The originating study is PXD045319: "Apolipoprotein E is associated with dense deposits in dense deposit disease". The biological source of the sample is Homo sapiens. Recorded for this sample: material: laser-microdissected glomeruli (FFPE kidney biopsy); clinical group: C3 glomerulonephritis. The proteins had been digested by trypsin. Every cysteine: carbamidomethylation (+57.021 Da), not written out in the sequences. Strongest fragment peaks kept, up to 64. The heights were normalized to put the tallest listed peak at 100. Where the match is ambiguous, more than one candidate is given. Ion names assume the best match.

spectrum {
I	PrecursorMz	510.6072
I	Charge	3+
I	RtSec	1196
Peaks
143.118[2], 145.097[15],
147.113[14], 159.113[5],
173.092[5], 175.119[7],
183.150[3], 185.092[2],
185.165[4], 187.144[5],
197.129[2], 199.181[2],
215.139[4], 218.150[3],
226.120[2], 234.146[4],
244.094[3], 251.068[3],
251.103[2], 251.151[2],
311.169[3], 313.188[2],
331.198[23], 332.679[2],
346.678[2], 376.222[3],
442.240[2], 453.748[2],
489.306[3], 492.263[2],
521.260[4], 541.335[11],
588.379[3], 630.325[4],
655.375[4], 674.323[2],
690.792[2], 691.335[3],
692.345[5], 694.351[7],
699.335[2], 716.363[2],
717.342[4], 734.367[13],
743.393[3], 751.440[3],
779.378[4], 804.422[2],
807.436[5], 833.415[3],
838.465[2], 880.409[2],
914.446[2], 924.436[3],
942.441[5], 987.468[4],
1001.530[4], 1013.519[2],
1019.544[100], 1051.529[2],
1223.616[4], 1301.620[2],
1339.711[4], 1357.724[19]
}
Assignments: 147.113 -> y1 | 218.150 -> y2 | 145.097 -> y3^2 | 376.222 -> y4 | 489.306 -> y5 | 588.379 -> y6 | 751.440 -> y7 | 838.465 -> y8 | 1357.724 -> y12 | 173.092 -> b2 | 692.345 -> b6 | 346.678 -> b6^2 | 779.378 -> b7 | 942.441 -> b8 | 521.260 -> b9^2 | 1339.711 -> y12-H2O | 924.436 -> b8-H2O | 1223.616 -> b11-H2O | 914.446 -> a8
Best hit: TAPREHSYVLSAAK
Probability: 99%
Calculated mass: 1528.7998 Da | Error: -0.0 ppm | Explained intensity: 27% | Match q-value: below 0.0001 | Species: Homo sapiens | Precursor neutral mass: 1528.800 Da | Order not fixed by the main ion series: T1-A2, P3-H6